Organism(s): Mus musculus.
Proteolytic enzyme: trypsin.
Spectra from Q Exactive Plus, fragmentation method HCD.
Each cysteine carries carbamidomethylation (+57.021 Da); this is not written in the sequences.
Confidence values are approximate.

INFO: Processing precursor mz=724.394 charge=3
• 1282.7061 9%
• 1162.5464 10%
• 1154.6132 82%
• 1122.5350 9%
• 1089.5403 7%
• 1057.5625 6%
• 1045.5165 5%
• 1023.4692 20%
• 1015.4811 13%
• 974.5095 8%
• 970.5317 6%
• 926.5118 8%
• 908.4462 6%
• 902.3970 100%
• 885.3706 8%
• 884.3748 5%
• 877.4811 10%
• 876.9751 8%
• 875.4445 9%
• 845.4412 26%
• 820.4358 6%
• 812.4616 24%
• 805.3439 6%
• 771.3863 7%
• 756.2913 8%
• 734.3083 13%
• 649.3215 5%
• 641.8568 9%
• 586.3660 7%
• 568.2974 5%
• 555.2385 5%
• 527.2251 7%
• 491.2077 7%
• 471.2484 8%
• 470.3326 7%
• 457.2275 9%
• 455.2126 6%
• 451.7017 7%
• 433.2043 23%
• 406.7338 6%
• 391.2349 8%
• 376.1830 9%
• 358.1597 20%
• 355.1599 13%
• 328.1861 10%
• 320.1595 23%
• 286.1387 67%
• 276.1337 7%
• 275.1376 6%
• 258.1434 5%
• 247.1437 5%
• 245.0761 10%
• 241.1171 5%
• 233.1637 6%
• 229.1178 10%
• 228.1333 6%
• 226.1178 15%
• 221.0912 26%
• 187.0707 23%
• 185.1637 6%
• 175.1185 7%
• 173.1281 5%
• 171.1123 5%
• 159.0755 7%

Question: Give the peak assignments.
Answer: 175.1185 is y1, 221.0912 is b2, 320.1595 is b3, 358.1597 is int(LDE), 406.7338 is y7(2+), 457.2275 is int(VLDE), 586.3660 is y5, 641.8568 is y12(2+), 812.4616 is y7, 820.4358 is y15(2+), 876.9751 is y16(2+), 877.4811 is y16(2+) M+1, 926.5118 is y17(2+), 970.5317 is y9, 1057.5625 is y10, 1154.6132 is y11, 1282.7061 is y12

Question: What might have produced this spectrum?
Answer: YGVVLDEIKPSSAPELQAVR
P(correct): 99%
Other contenders: none
Probably mixed in: VDLVDENFTELR, charge 2, m/z 725.37; its peaks: 328.1861 is b3, 908.4462 is y7, 1023.4692 is y8, 1122.5350 is y9